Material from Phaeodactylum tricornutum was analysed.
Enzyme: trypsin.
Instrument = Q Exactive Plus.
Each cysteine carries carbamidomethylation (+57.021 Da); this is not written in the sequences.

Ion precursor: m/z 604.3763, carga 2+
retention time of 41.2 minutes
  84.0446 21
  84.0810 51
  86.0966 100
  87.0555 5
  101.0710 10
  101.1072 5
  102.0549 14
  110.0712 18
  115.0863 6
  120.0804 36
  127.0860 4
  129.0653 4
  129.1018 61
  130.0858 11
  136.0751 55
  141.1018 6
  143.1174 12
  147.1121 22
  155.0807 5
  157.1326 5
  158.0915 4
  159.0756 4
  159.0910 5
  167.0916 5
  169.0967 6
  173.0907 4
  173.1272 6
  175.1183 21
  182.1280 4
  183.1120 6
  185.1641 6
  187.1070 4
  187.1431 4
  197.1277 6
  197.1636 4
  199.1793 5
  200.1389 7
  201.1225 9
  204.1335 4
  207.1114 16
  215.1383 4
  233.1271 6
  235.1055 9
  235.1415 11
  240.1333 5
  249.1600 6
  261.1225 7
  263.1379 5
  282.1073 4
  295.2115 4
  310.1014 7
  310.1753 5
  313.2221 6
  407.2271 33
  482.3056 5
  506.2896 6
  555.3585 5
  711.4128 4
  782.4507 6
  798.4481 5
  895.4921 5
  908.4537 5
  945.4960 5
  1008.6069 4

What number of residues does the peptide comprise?
It has 10 residues.

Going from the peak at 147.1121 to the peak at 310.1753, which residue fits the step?
Gap: 163.0632 | Match: tyrosine (Y) | Residue mass: 163.0633

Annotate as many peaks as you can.
147.1121: y1, 310.1753: y2, 407.2271: y3, 506.2896: y4, 1008.6069: y8, 200.1389: b2, 313.2221: b3, 129.1018: y1-H2O, 130.0858: y1-NH3, 182.1280: b2-H2O, 183.1120: b2-NH3, 295.2115: b3-H2O, 101.1072: a1, 84.0810: imm K-NH3, 86.0966: imm L/I, 136.0751: imm Y

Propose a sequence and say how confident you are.
KAIILYVPYK
How sure: 0.99

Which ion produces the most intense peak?
Peak at m/z 86.0966, assigned imm L/I: the immonium ion of leucine or isoleucine.